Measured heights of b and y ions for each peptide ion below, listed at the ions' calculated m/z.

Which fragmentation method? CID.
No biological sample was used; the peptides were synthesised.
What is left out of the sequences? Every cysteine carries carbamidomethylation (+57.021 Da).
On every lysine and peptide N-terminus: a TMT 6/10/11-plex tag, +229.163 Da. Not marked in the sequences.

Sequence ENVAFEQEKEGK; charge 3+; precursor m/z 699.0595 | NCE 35
359.213 23 b1
376.276 16 y1
433.297 61 y2
460.302 81 y4++
473.256 35 b2
524.824 19 y5++
562.340 39 y3
572.324 42 b3
588.853 71 y6++
643.361 48 b4
653.374 26 y7++
726.909 48 y8++
762.427 100 y9++
767.419 55 b9++
790.430 39 b5
811.961 39 y10++
831.941 84 b10++
860.451 32 b11++
868.983 87 y11++
919.598 74 y4
1047.531 19 b7
1048.640 13 y5
1176.699 35 y6
1305.741 6 y7
1452.810 3 y8
1523.847 3 y9

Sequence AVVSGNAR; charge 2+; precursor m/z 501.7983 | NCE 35
175.119 33 y1
246.156 5 y2
252.630 1 y5++
301.207 49 b1
302.164 12 y6++
351.698 1 y7++
360.199 3 y3
400.276 100 b2
417.220 16 y4
586.376 38 b4
603.321 54 y6
643.398 21 b5
702.389 62 y7
757.441 52 b6
828.478 45 b7

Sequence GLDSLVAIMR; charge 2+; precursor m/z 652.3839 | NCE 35
287.192 8 b1
306.159 2 y2
400.276 9 b2
419.243 3 y3
490.281 21 y4
515.303 89 b3
589.349 7 y5
602.335 16 b4
702.433 10 y6
715.419 35 b5
789.465 100 y7
814.487 32 b6
885.524 50 b7
904.492 13 y8
998.608 26 b8
1017.576 5 y9
1129.649 12 b9

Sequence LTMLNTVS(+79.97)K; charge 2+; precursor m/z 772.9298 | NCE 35
343.254 34 b1
372.199 3 y4++
376.276 100 y1
429.220 5 y5++
444.302 16 b2
485.762 7 y6++
543.274 23 y2
551.282 6 y7++
575.342 21 b3
601.806 12 y8++
642.343 43 y3
688.427 79 b4
743.390 34 y4
802.469 22 b5
857.433 17 y5
903.517 18 b6
970.517 13 y6
1002.586 22 b7
1101.558 12 y7
1169.584 20 b8
1202.605 16 y8

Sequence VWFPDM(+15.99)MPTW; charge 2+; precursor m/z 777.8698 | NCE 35
306.145 5 y2
329.239 7 b1
403.198 55 y3
515.318 19 b2
534.238 10 y4
662.386 65 b3
681.273 3 y5
874.466 4 b5
893.353 47 y7
1021.501 15 b6
1040.422 14 y8
1152.542 100 b7
1226.501 5 y9
1350.642 5 b9

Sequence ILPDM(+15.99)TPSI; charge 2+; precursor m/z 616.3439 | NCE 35
219.134 2 y2
316.187 57 y3
343.254 4 b1
417.234 7 y4
456.338 29 b2
564.270 1 y5
668.418 3 b4
776.349 22 y7
815.453 8 b5
889.434 3 y8
916.501 100 b6

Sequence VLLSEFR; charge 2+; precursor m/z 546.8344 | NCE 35
175.119 6 y1
322.187 100 y2
329.239 10 b1
442.323 11 b2
451.230 1 y3
538.262 7 y4
555.407 10 b3
642.439 12 b4
651.346 5 y5
764.430 18 y6
771.481 97 b5
918.550 10 b6

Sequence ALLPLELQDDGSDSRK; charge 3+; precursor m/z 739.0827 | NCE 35
301.207 14 b1
310.208 62 y3++
367.722 2 y4++
376.276 15 y1
411.238 1 y5++
414.291 26 b2
439.748 100 y6++
497.262 35 y7++
527.375 45 b3
554.775 3 y8++
618.805 5 y9++
619.409 14 y3
624.428 3 b4
675.347 17 y10++
796.410 2 y12++
844.936 47 y13++
866.555 22 b6
878.489 9 y6
901.478 20 y14++
920.486 9 b15++
958.020 9 y15++
979.639 7 b7
993.516 17 y7
1107.698 2 b8
1108.543 6 y8
1222.724 16 b9
1236.602 4 y9
1337.751 26 b10
1349.686 2 y10
1596.832 12 b13
1688.865 2 y13

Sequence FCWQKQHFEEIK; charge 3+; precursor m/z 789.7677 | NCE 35
376.276 19 y1
377.239 8 b1
489.360 17 y2
516.290 3 y6++
537.269 6 b2
604.836 17 b5++
618.402 14 y3
668.865 31 b6++
723.349 33 b3
737.395 100 b7++
747.445 36 y4
758.948 47 y8++
810.929 19 b8++
822.977 6 y9++
851.407 6 b4
875.450 25 b9++
894.513 28 y5
916.017 17 y10++
939.972 19 b10++
996.032 8 y11++
996.514 22 b11++
1031.572 11 y6
1159.631 3 y7
1336.724 3 b6

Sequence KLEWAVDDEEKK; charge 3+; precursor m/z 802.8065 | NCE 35
367.270 18 y2++
376.276 16 y1
415.281 16 b3++
431.792 18 y3++
496.313 78 y4++
508.321 9 b4++
543.839 27 b5++
553.827 100 y5++
587.428 18 b1
593.373 11 b6++
611.340 13 y6++
650.887 29 b7++
660.874 7 y7++
696.393 9 y8++
700.512 11 b2
708.400 24 b8++
733.534 13 y2
772.922 13 b9++
789.432 20 y9++
829.555 22 b3
837.443 11 b10++
853.954 9 y10++
862.576 7 y3
910.496 24 y11++
991.619 16 y4
1015.634 24 b4
1086.671 11 b5
1106.646 20 y5
1185.740 9 b6
1221.673 11 y6
1300.767 49 b7
1320.741 4 y7
1391.778 2 y8
1415.793 40 b8
1544.836 7 b9
1577.858 4 y9
1673.879 7 b10